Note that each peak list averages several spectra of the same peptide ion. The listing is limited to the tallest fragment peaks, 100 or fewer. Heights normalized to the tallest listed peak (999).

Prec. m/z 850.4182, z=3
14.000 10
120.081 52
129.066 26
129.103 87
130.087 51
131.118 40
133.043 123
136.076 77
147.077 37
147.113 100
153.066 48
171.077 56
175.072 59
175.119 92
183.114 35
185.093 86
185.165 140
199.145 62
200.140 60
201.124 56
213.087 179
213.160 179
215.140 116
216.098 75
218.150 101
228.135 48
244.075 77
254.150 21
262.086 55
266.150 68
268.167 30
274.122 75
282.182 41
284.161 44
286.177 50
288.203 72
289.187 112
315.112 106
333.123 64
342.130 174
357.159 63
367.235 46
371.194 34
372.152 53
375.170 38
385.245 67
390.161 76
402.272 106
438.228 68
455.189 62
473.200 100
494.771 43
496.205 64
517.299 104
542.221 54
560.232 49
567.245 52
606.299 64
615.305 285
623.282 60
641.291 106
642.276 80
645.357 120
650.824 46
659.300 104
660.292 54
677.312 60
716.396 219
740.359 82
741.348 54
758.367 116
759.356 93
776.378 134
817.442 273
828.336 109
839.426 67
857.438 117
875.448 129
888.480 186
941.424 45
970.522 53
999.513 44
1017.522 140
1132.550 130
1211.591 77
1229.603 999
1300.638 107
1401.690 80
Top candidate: SSNTTSVVVLC(+57.02)TAPDEATAQDLAAK
Match confidence: confident, 99%
Other possibilities: none found
PTMs: carbamidomethylation on C11
Molecular formula: C105H177N29O42S
Calculated monoisotopic mass: 2548.2327 Da
Matched intensity: 78%
Bond coverage: 19 of 24
Order not fixed by the main ion series: N3-T4, T5-V7, L10-C11
Annotated peaks: 129.103 (y1-H2O) | 130.087 (y1-NH3) | 133.043 (imm C(cam)) | 147.077 (a2) | 147.113 (y1) | 175.072 (b2) | 185.093 (internal PD-CO) | 185.165 (internal VL-CO) | 199.145 (internal VV) | 200.140 (y2-H2O) | 201.124 (y2-NH3) | 213.087 (internal PD) | 213.160 (internal VL) | 216.098 (internal NT) | 218.150 (y2) | 244.075 (internal C(+57.02)T-H2O) | 262.086 (internal C(+57.02)T) | 268.167 (internal SVV-H2O) | 274.122 (internal LC(+57.02)) | 286.177 (internal SVV) | 289.187 (y3) | 315.112 (internal C(+57.02)TA-H2O) | 333.123 (internal C(+57.02)TA) | 342.130 (internal PDE) | 357.159 (internal LC(+57.02)T-H2O) | 371.194 (internal DLAA) | 372.152 (b4-H2O) | 375.170 (internal LC(+57.02)T) | 385.245 (y4-NH3) | 390.161 (b4) | 402.272 (y4) | 473.200 (b5-H2O) | 517.299 (y5) | 560.232 (b6-H2O) | 606.299 (y12-H2O²⁺) | 615.305 (y12²⁺) | 645.357 (y6) | 650.824 (y13²⁺) | 659.300 (b7-H2O) | 660.292 (b7-H2O iso1) | 677.312 (b7) | 716.396 (y7) | 758.367 (b8-H2O) | 759.356 (b8-NH3) | 776.378 (b8) | 817.442 (y8) | 857.438 (b9-H2O) | 875.448 (b9) | 888.480 (y9) | 970.522 (b10-H2O) | 999.513 (y10-H2O) | 1017.522 (y10) | 1132.550 (y11) | 1211.591 (y12-H2O) | 1229.603 (y12) | 1300.638 (y13) | 1401.690 (y14)

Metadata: organism=Escherichia coli. Precursors were fragmented using HCD.